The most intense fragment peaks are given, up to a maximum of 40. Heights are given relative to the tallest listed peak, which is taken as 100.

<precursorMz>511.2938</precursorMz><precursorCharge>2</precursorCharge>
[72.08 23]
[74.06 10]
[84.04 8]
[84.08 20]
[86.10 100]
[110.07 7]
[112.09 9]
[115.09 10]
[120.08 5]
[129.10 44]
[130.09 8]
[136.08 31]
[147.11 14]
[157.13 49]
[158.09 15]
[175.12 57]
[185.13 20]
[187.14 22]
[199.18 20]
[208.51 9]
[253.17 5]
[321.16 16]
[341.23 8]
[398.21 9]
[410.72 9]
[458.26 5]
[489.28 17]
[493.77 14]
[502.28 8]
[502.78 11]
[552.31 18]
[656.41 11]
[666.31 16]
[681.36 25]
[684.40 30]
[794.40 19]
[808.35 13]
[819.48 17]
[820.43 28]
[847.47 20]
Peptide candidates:
* ALRETLYR (99%)
Modified residues: none
Chemical formula: C45H76N14O13
Share of listed intensity explained: 63%
Backbone bonds with an ion: 5 of 7
Precursor neutral mass: 1020.573 Da
What each peak is:
[72.08 23] = ?
[74.06 10] = imm. T
[84.04 8] = imm. E-H2O
[84.08 20] = ?
[86.10 100] = imm. L/I
[110.07 7] = ?
[112.09 9] = imm. R-NH3
[115.09 10] = ?
[120.08 5] = ?
[129.10 44] = ?
[130.09 8] = ?
[136.08 31] = imm. Y
[147.11 14] = ?
[157.13 49] = a2
[158.09 15] = y1-NH3
[175.12 57] = y1
[185.13 20] = b2
[187.14 22] = ?
[199.18 20] = ?
[208.51 9] = ?
[253.17 5] = ?
[321.16 16] = y2-NH3
[341.23 8] = b3
[398.21 9] = ?
[410.72 9] = y6-NH3^2
[458.26 5] = ?
[489.28 17] = ?
[493.77 14] = ?
[502.28 8] = ?
[502.78 11] = p-NH3^2
[552.31 18] = y4
[656.41 11] = a6
[666.31 16] = ?
[681.36 25] = y5
[684.40 30] = b6
[794.40 19] = ?
[808.35 13] = ?
[819.48 17] = a7
[820.43 28] = y6-NH3
[847.47 20] = b7

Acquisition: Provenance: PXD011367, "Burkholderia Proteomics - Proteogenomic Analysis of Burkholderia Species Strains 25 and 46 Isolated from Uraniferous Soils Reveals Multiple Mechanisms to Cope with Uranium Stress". organism=Burkholderia sp. H5.7(2011). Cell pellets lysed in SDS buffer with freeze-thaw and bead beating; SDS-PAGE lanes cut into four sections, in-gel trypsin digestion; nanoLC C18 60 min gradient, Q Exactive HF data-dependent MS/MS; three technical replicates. Digestion of the proteins employed trypsin.